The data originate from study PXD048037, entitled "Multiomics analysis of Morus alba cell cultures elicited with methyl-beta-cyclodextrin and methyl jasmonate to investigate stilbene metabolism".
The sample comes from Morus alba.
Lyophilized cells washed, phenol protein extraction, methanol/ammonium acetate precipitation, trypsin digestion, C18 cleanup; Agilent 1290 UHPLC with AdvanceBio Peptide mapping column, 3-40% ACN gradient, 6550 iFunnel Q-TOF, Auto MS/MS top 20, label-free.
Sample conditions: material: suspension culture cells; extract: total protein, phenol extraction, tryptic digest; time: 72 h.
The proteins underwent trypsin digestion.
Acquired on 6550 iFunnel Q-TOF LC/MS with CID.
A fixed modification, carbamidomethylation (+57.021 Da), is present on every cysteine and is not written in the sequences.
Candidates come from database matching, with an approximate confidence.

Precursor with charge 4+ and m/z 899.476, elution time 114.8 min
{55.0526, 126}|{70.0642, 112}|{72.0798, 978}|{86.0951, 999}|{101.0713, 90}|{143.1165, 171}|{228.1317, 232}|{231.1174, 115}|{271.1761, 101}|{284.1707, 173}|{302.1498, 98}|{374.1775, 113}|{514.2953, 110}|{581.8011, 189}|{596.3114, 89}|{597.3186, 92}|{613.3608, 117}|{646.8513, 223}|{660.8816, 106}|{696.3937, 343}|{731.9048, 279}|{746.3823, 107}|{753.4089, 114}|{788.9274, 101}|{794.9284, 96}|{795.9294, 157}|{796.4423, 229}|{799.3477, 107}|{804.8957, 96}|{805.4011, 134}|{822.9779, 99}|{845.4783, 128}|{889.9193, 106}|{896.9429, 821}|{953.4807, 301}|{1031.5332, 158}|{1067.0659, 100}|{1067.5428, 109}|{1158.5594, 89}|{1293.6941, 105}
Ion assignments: y2 (284.1707), y14²⁺ (804.8957), y16²⁺ (896.9429), y17²⁺ (953.4807), y19²⁺ (1031.5332), y20²⁺ (1067.0659), b3 (302.1498), b13²⁺ (646.8513), b14²⁺ (696.3937), b15²⁺ (731.9048), b17²⁺ (795.9294), b18²⁺ (845.4783), a2 (143.1165), int(AGV) (228.1317), int(VM) (231.1174), immonium P (70.0642), immonium V (72.0798), immonium L/I (86.0951), y14²⁺ iso1 (805.4011)
Proposed peptides:
  AVMLADIAHISGLVAAGVIPSPFEYADVVTTTTHK - 90%
Modifications: none; Calculated mass: 3593.8804 Da; Cleavages seen: 10 of 34; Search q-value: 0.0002; Source protein: Serine hydroxymethyltransferase (L484_025550, W9RZN3); Protein positions: 234-268; Observed mass: 3593.875 Da